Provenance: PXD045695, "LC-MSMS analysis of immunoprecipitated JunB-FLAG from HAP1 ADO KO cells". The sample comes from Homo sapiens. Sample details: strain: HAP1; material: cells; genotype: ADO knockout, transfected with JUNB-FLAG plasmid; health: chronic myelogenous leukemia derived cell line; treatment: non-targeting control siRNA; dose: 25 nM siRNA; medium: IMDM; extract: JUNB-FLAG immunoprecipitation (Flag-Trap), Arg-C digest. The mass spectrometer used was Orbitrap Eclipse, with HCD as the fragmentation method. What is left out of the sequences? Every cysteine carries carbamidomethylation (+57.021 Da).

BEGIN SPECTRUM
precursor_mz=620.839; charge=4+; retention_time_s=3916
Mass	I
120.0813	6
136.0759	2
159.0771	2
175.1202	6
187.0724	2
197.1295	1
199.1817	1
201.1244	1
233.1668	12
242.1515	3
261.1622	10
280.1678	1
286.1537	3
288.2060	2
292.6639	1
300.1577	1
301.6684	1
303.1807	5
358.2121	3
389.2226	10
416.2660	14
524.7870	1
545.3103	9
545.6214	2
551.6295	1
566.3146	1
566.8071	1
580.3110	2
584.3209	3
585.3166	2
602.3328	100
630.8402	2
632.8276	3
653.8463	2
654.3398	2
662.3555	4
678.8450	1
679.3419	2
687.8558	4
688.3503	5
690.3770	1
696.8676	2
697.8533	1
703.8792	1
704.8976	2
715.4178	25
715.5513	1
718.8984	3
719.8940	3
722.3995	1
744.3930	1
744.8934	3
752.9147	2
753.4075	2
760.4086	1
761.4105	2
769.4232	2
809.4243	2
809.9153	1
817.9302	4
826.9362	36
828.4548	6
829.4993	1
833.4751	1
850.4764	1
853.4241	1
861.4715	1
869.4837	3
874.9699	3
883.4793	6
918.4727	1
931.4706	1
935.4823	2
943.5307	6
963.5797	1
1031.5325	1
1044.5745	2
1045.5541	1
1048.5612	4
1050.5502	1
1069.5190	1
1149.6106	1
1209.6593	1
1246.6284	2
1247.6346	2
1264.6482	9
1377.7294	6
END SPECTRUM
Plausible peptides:
1. FLQPVHKIDMNLTDLLGELQR - 99%
Mods: none; Molecular formula: C111H182N30O32S; Monoisotopic mass: 2479.3257 Da; Intensity explained: 73%; Backbone bonds with an ion: 15 of 20; Protein match: Protein transport protein Sec23B (SEC23B, Q15437); Organism: Homo sapiens; Residues the ladder does not order: F1-L2, P4-H6, K7-I8, D9-M10
Ion assignments: y(1) +R = 175.1202, y(2) +Q = 303.1807, y(3) +L = 416.2660, y(4) +E = 545.3103, y(5) +G = 602.3328, y(5) 2+ = 301.6684, y(6) +L = 715.4178, y(6) 2+ = 358.2121, y(8) +DL = 943.5307, y(9) +T = 1044.5745, b(2) +FL = 261.1622, b(3) +Q = 389.2226, b(6) +PVH = 722.3995, b(8) +KI = 963.5797, b(10) +DM = 1209.6593, b(11) 2+ +N = 662.3555, b(12) 2+ +L = 718.8984, b(13) 2+ +T = 769.4232, b(14) 2+ +D = 826.9362, b(14) 3+ = 551.6295, b(15) 2+ +L = 883.4793, y(2)-NH3 = 286.1537, y(5)-H2O = 584.3209, y(5)-H2O 2+ = 292.6639, b(7)-NH3 = 833.4751, b(11)-NH3 2+ = 653.8463, b(14)-H2O 2+ = 817.9302, b(15)-NH3 2+ = 874.9699, a(2) = 233.1668, int(GE-CO) = 159.0771, int(GE) = 187.0724, int(PV) = 197.1295, int(LQ) = 242.1515, int(LGE) = 300.1577, imm F = 120.0813